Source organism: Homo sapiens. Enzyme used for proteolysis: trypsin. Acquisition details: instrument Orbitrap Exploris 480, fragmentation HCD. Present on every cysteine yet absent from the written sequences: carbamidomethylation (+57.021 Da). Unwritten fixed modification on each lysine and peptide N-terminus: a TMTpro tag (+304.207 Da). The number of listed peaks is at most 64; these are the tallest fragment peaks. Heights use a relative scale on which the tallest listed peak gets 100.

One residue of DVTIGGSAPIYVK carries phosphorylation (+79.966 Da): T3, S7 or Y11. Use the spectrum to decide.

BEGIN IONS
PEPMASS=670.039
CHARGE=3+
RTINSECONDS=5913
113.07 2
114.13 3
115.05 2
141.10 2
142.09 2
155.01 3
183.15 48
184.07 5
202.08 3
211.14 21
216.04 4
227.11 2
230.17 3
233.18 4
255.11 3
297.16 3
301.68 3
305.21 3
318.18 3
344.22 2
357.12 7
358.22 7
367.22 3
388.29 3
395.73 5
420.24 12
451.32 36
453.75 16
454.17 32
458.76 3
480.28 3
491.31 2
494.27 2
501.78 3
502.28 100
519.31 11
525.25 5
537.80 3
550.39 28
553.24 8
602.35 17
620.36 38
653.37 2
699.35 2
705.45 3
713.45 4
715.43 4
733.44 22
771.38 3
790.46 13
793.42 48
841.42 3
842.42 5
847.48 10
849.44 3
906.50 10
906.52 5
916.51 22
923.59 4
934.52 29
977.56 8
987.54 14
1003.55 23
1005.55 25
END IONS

y5^2 at 502.28, y3 at 793.42 and b7 at 934.52: consistent with Y11, not with S7. Putting the modification on Y11 matches y5^2 at 502.28, b3 at 620.36 and y3 at 793.42; putting it on T3 does not. Assigned site Y11: DVTIGGSAPIY[+79.9663]VK.

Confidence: very high
Fragment ions: internal GG = 115.05, internal PI-CO = 183.15, internal GGS-H2O = 184.07, internal GGS = 202.08, internal PI = 211.14, immonium Y(ph) = 216.04, cleaved tag = 305.21, internal IY[+79.9663] = 357.12, b1 = 420.24, y1 = 451.32, y4^2 = 453.75, internal PIY[+79.9663] = 454.17, a2 = 491.31, y5^2 = 502.28, b2 = 519.31, y6^2 = 537.80, y2 = 550.39, internal PIY[+79.9663]V = 553.24, b3-H2O = 602.35, b3 = 620.36, a4 = 705.45, b4-H2O = 715.43, b4 = 733.44, b5 = 790.46, y3 = 793.42, b6 = 847.48, y4 = 906.50, a7 = 906.52, b7-H2O = 916.51, b7 = 934.52, a8 = 977.56, b8-H2O = 987.54, y5 = 1003.55, b8 = 1005.55